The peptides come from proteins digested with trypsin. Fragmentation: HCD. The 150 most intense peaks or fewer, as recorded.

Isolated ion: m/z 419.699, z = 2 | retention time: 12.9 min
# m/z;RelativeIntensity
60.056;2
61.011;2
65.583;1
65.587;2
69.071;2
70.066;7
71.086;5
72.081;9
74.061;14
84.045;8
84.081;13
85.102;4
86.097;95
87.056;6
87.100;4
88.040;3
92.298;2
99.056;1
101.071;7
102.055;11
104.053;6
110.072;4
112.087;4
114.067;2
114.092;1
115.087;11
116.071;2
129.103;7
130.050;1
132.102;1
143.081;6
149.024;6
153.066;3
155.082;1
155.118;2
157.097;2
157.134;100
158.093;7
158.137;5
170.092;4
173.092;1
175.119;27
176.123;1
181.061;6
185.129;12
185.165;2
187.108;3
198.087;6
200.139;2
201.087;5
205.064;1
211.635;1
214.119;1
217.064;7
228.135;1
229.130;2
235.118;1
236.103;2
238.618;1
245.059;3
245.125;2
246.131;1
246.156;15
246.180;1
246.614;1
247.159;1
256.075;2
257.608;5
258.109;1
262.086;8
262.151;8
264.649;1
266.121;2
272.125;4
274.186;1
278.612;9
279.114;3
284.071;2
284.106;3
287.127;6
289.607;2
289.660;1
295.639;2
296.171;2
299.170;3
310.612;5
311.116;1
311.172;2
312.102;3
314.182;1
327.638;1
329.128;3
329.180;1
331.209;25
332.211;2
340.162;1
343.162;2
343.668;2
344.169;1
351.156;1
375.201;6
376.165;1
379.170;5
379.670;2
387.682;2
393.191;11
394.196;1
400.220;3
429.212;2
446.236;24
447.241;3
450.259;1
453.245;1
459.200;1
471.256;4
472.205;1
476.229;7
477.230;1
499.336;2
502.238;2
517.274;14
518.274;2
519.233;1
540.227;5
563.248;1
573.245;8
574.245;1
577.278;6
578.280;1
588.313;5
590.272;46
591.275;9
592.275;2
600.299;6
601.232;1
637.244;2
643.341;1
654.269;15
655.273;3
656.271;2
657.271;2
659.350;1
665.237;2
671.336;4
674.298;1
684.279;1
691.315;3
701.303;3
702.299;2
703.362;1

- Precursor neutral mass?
  A neutral mass of 837.383 Da follows from (m/z − 1.00728) × 2.

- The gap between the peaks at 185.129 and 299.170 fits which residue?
  The residue matching the gap of 114.041 is asparagine (N), residue mass 114.043.

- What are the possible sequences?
  AINM[+15.9949]MSR
Confidence in the match: strong, 95%

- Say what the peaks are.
  175.119 is y1 | 262.151 is y2 | 393.191 is y3 | 540.227 is y4 | 654.269 is y5 | 327.638 is y5 2+ | 185.129 is b2 | 299.170 is b3 | 158.093 is y1-NH3 | 245.125 is y2-NH3 | 376.165 is y3-NH3 | 476.229 is y4-CH4SO | 590.272 is y5-CH4SO | 637.244 is y5-NH3 | 295.639 is y5-CH4SO 2+ | 157.134 is a2 | 86.097 is L/I immonium | 87.056 is N immonium | 104.053 is M immonium | 112.087 is R-NH3 immonium | 87.100 is L/I immonium 13C | 158.137 is a2 13C | 176.123 is y1 13C | 246.131 is y2-NH3 13C | 394.196 is y3 13C | 477.230 is y4-CH4SO 13C | 591.275 is y5-CH4SO 13C | 592.275 is y5-CH4SO 13C2 | 655.273 is y5 13C | 656.271 is y5 13C2 | 657.271 is y5 13C3
Probably co-isolated: M[+15.9949]NMDGVR [z=2] - 262.086 is b2 | 274.186 is y2 | 331.209 is y3 | 446.236 is y4 | 577.278 is y5 | 691.315 is y6